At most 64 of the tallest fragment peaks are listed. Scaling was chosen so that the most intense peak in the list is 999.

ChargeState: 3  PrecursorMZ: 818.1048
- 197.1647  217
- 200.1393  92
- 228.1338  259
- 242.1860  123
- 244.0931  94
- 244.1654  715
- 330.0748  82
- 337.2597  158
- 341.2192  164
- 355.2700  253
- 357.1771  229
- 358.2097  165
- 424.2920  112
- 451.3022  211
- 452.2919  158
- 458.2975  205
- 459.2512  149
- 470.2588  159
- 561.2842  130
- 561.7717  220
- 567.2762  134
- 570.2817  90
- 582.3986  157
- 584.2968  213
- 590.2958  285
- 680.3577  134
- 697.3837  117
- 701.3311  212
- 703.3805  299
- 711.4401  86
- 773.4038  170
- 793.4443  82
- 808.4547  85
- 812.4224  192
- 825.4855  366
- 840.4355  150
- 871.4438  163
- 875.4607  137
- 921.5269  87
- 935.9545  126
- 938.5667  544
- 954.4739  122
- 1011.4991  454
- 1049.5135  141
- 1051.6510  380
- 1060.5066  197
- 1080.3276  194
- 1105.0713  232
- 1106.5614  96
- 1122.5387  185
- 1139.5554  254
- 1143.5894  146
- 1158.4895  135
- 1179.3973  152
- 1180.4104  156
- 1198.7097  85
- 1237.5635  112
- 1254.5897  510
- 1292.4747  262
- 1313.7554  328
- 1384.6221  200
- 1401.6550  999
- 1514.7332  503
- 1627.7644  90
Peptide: KLINLENLIFDQGNHLMTNPK
Match confidence: firm
Modified residues: none
Molecular formula: C109H178N30O32S
Monoisotopic mass: 2451.2944 Da
Error: -0.8 ppm
Share of listed intensity explained: 79%
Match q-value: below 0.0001
Protein: RNA helicase (SMACR_04342, A0A8S9A3V3)
Position in protein: 458-478
Species: Sordaria macrospora
Observed mass: 2451.293 Da
Peaks accounted for: y2 (244.1654) | y3 (358.2097) | y4 (459.2512) | y5 (590.2958) | y6 (703.3805) | y7 (840.4355) | y8 (954.4739) | y9 (1011.4991) | y10 (1139.5554) | y10++ (570.2817) | y11 (1254.5897) | y12 (1401.6550) | y12++ (701.3311) | y13 (1514.7332) | y15++ (871.4438) | y16++ (935.9545) | y18++ (1049.5135) | b2 (242.1860) | b3 (355.2700) | b5 (582.3986) | b6 (711.4401) | b7 (825.4855) | b8 (938.5667) | b9 (1051.6510) | b10 (1198.7097) | b11 (1313.7554) | b15++ (875.4607) | b19++ (1105.0713) | y10-NH3 (1122.5387) | y10-H2O++ (561.2842) | y10-NH3++ (561.7717) | y11-NH3 (1237.5635) | y12-NH3 (1384.6221) | b3-H2O (337.2597) | b4-H2O (451.3022) | b4-NH3 (452.2919) | b7-NH3 (808.4547) | b8-NH3 (921.5269) | p-NH3+++ (812.4224) | int IN-CO (200.1393) | int IN (228.1338) | int EN (244.0931) | int LIN (341.2192) | int NLE (357.1771) | int INLE (470.2588)

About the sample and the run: Species of origin: Sordaria macrospora. The sample: strain: R19027 (wild type); genotype: wild type; genome: PRJNA391581; material: mycelium; time: 7 days; medium: BMM liquid medium; method: trypsin digestion, pH 8. For digestion, trypsin was used.